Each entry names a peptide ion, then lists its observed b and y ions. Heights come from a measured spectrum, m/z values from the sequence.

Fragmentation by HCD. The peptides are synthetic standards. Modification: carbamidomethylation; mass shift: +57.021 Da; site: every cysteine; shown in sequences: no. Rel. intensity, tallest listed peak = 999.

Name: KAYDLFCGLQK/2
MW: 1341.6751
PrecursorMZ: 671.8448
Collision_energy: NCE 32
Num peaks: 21
147.113 433 y1
200.139 366 b2
275.171 400 y2
363.203 233 b3
388.255 133 y3
433.234 67 y7^2
445.277 466 y4
478.230 466 b4
572.279 100 y9^2
591.314 300 b5
605.308 666 y5
738.382 166 b6
752.376 732 y6
865.460 599 y7
898.413 100 b7
955.434 333 b8
980.487 566 y8
1068.518 366 b9
1143.550 999 y9
1196.577 166 b10
1214.587 866 y10

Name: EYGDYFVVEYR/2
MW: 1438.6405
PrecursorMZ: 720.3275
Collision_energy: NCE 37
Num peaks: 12
175.119 360 y1
293.113 90 b2
338.182 999 y2
465.162 40 b4
467.225 290 y3
566.293 549 y4
665.362 609 y5
812.430 549 y6
975.493 330 y7
1090.520 80 y8
1147.542 350 y9
1310.605 10 y10

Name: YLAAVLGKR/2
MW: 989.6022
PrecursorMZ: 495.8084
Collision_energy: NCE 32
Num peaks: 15
175.119 80 y1
277.155 290 b2
286.698 30 y5^2
322.216 40 y6^2
348.192 120 b3
357.735 140 y7^2
360.235 110 y3
414.277 80 y8^2
419.229 40 b4
473.319 200 y4
518.297 20 b5
572.388 190 y5
643.425 280 y6
714.462 999 y7
827.546 100 y8

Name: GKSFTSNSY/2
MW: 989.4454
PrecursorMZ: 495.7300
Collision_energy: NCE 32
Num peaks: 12
182.081 999 y1
186.124 380 b2
269.113 529 y2
273.156 100 b3
383.156 30 y3
420.224 140 b4
470.188 20 y4
521.272 140 b5
571.236 20 y5
608.304 90 b6
722.347 230 b7
809.379 150 b8

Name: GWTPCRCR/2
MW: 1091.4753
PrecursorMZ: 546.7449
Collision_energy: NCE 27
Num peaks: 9
175.119 441 y1
244.108 999 b2
335.150 162 y2
345.156 323 b3
374.671 411 y5^2
425.195 323 y6^2
748.334 279 y5
849.382 162 y6
918.371 220 b7

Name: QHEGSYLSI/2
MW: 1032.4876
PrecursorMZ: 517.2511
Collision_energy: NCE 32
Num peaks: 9
110.071 100 imm H
132.102 639 y1
219.134 999 y2
266.125 110 b2
395.167 60 b3
539.221 90 b5
702.284 579 b6
815.368 350 b7
902.400 120 b8

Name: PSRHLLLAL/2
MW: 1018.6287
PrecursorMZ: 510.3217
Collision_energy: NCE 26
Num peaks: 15
132.102 60 y1
203.139 170 y2
296.172 80 b5^2
316.223 60 y3
341.193 20 b3
352.714 490 b6^2
409.256 999 b7^2
429.307 20 y4
444.774 959 b8^2
478.252 40 b4
591.336 120 b5
704.420 300 b6
817.504 170 b7
888.541 60 b8
922.583 20 y8

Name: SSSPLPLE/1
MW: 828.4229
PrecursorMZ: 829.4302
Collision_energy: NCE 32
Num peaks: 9
148.060 10 y1
261.145 110 y2
358.197 999 y3
359.156 90 b4
471.281 30 y4
472.240 50 b5
568.334 100 y5
569.293 10 b6
655.366 20 y6

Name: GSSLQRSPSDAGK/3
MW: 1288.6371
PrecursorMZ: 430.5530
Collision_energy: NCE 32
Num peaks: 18
145.061 270 b2
147.113 280 y1
204.134 450 y2
232.093 30 b3
275.171 719 y3
287.645 70 y6^2
390.198 130 y4
409.212 200 y8^2
473.235 999 b5
477.230 180 y5
529.783 599 y10^2
573.299 909 y11^2
574.283 330 y6
616.815 20 y12^2
629.337 20 b6
661.315 90 y7
817.416 60 y8
945.475 40 y9

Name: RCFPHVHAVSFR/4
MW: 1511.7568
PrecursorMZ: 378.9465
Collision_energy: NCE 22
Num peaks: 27
175.119 40 y1
205.113 20 y3^2
254.648 30 y4^2
290.166 20 y5^2
312.154 160 b7^3
317.139 60 b2
322.187 70 y2
335.833 120 b8^3
349.663 80 b5^2
350.526 40 y9^3
358.696 20 y6^2
368.855 60 b9^3
397.866 20 b10^3
399.197 40 b6^2
408.230 40 y7^2
409.219 999 y3
464.207 70 b3
467.727 679 b7^2
476.759 80 y8^2
503.245 589 b8^2
508.288 210 y4
525.286 80 y9^2
552.780 20 b9^2
579.325 50 y5
698.319 20 b5
716.384 30 y6
797.388 100 b6